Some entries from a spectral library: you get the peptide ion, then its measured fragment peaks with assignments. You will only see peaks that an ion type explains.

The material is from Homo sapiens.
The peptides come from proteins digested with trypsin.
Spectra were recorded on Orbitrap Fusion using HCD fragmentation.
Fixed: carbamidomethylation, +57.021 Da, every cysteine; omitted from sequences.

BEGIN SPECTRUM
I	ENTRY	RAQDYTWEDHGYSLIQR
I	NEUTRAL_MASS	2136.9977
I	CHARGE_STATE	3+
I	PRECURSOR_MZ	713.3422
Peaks
- (159.0917 13%) = W immonium
- (175.1177 7%) = y1
- (471.2321 14%) = b4
- (487.2622 14%) = y8 2+
- (616.3760 13%) = y5
- (707.3369 25%) = precursor-H2O 3+
- (735.3380 26%) = b6
- (779.4432 35%) = y6
- (836.4600 100%) = y7
- (921.4160 9%) = b7
- (973.5126 11%) = y8
- (1050.4664 11%) = b8
- (1165.4857 53%) = b9
END SPECTRUM
Estimated probability: 99%

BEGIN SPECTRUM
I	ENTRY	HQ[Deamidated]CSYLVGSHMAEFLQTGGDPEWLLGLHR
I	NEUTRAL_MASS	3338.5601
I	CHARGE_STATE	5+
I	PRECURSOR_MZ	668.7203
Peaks
- (120.0808 23%) = F immonium
- (159.0914 30%) = W immonium
- (175.1188 15%) = y1
- (199.1081 10%) = int PE-CO
- (227.1026 25%) = int PE
- (239.1133 5%) = a2
- (267.1091 17%) = b2
- (312.1779 14%) = y2
- (331.1252 10%) = int TGGD
- (413.1813 13%) = int PEW
- (425.2618 8%) = y3
- (482.2828 82%) = y4
- (560.8157 31%) = y9 2+
- (576.7480 9%) = b10-H2O 2+
- (577.2468 9%) = b10-H2O 2+ isotope
- (585.7547 29%) = b10 2+
- (595.3679 85%) = y5
- (651.2737 22%) = b11 2+
- (659.2230 6%) = b5-H2O
- (675.3538 8%) = y12 2+
- (677.2339 10%) = b5
- (686.7922 29%) = b12 2+
- (708.4513 52%) = y6
- (725.8757 9%) = y13 2+
- (742.3112 6%) = b13-H2O 2+
- (742.8098 7%) = b13-H2O 2+ isotope
- (751.3139 100%) = b13 2+
- (781.3972 7%) = y14-NH3 2+
- (790.3129 19%) = b6
- (824.8503 42%) = b14 2+
- (881.3940 8%) = b15 2+
- (889.3893 17%) = b7
- (894.5311 46%) = y7
- (1015.4287 7%) = b9-H2O
- (1023.5710 13%) = y8
- (1033.4371 16%) = b9
- (1120.6228 49%) = y9
- (1170.4929 5%) = b10
END SPECTRUM
Estimated probability: 98%

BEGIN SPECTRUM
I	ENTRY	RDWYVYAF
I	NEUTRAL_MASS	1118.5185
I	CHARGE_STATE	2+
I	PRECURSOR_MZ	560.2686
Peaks
- (120.0804 33%) = F immonium
- (136.0754 51%) = Y immonium
- (166.0857 43%) = y1
- (237.1219 13%) = y2
- (621.2776 46%) = b4
- (692.3487 42%) = a5
- (720.3438 100%) = b5
- (855.4074 44%) = a6
- (883.4078 51%) = b6
- (926.4443 41%) = a7
- (954.4434 13%) = b7
END SPECTRUM
Estimated probability: 99%